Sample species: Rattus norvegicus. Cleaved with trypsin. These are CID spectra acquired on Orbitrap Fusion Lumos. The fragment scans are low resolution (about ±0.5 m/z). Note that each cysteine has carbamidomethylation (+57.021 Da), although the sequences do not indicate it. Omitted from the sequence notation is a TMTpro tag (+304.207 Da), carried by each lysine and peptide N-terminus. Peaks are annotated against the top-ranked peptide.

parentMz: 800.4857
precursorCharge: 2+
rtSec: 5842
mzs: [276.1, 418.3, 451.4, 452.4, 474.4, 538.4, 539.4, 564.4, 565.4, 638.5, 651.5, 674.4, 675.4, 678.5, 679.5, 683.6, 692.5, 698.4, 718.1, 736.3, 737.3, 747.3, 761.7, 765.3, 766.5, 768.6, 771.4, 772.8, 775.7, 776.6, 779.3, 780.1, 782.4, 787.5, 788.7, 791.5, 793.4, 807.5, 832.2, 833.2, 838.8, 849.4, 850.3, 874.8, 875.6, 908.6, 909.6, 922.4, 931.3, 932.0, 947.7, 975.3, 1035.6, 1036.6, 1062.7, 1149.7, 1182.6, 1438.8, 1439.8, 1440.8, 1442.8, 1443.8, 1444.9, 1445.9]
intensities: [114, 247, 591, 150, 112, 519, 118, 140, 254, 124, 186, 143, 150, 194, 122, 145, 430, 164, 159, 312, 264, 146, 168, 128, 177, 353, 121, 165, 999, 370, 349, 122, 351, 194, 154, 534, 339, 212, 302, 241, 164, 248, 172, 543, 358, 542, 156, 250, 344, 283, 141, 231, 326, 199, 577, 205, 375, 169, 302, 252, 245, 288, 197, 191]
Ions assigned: 451.4 [y1 +K], 564.4 [y2 +L], 692.5 [y3 +Q], 807.5 [y4 +D], 1035.6 [y6 +LD], 1182.6 [y7 +F], 418.3 [b1 +L], 565.4 [b2 +F], 678.5 [b3 +L], 793.4 [b4 +D], 908.6 [b5 +D], 1036.6 [b6 +Q], 1149.7 [b7 +L], 675.4 [y3-NH3], 791.5 [precursor-H2O²⁺], 452.4 [y1+i], 909.6 [b5+i]
Likeliest peptide: LFLDDQLK
Match confidence: 99%
Alternative assignments: none
PTMs: only the fixed ones
Precursor error: +2.5 ppm
Matched intensity: 30%
Cleavages seen: 7 of 7
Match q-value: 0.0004
Measured neutral mass: 1598.957 Da
Residues whose order the peaks leave open: none